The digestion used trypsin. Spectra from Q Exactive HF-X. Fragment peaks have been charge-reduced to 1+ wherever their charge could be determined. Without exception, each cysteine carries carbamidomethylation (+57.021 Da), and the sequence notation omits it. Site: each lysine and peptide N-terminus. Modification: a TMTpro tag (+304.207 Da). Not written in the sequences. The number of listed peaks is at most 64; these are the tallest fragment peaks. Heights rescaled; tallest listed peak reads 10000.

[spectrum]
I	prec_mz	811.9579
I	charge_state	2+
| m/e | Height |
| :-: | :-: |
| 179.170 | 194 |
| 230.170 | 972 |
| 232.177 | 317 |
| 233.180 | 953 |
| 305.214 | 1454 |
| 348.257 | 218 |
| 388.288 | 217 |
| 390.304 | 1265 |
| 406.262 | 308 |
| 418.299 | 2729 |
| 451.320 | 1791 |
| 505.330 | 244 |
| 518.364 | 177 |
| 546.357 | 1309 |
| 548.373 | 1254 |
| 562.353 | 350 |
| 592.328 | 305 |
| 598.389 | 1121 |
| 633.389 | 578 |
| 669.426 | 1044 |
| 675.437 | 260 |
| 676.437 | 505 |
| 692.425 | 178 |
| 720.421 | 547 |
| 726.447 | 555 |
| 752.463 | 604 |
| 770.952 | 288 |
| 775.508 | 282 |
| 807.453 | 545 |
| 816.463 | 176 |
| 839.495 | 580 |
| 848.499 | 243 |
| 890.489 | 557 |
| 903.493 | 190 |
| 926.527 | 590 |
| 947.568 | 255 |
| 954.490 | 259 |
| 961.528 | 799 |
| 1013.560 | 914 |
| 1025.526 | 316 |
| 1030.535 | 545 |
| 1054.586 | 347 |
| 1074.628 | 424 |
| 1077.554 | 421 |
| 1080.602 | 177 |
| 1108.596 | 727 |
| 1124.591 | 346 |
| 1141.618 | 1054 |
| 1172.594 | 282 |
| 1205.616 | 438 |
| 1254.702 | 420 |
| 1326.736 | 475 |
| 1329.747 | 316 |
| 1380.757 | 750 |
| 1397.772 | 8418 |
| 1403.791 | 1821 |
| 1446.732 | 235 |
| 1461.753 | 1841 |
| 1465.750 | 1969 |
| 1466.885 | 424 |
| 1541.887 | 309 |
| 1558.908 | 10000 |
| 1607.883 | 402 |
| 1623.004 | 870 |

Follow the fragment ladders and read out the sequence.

The precursor is at m/z 811.9579, its charge is 2+, and its neutral mass is 1621.901 Da.

y series | from C-terminus | start H2O + H+ (19.018):
y1 451.320: +432.302 = K(+304.21)
y2 598.389: +147.069 = F
y3 669.426: +71.037 = A
y4 816.463: +147.037 = M(+15.99)
y5 903.493: +87.030 = S
y7 1077.554: +174.061 = perhaps S + S
y8 1205.616: +128.062 = Q
What is left from the last y ion to MH+: 417.29 = L/I with the terminal +304.21

Take a proton (1.007) as the start and read the b series from the N-terminus:
b1 418.299: +417.292 = L/I with the terminal +304.21
b2 546.357: +128.058 = Q
b3 633.389: +87.032 = S
b4 720.421: +87.032 = S
b5 807.453: +87.032 = S
b6 954.490: +147.037 = M(+15.99)
b7 1025.526: +71.036 = A
b8 1172.594: +147.068 = F
Subtracting water and the last b ion from MH+: 432.30 = K(+304.21)

The matching peptide is IQSSSM[+15.9949]AFK; 1621.899 Da is its calculated mass. The ladders do not distinguish L from I.

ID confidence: very strong
Fragment assignments: y1 at 451.320 | y2 at 598.389 | y3 at 669.426 | y4 at 816.463 | y5 at 903.493 | y7 at 1077.554 | y8 at 1205.616 | b1 at 418.299 | b2 at 546.357 | b3 at 633.389 | b4 at 720.421 | b5 at 807.453 | b6 at 954.490 | b7 at 1025.526 | b8 at 1172.594 | y4-CH4SO at 752.463 | y5-CH4SO at 839.495 | y6-CH4SO at 926.527 | y7-CH4SO at 1013.560 | y8-CH4SO at 1141.618 | b6-CH4SO at 890.489 | b7-CH4SO at 961.528 | b8-CH4SO at 1108.596 | a1 at 390.304 | a2 at 518.364 | a4 at 692.425 | tag ion at 305.214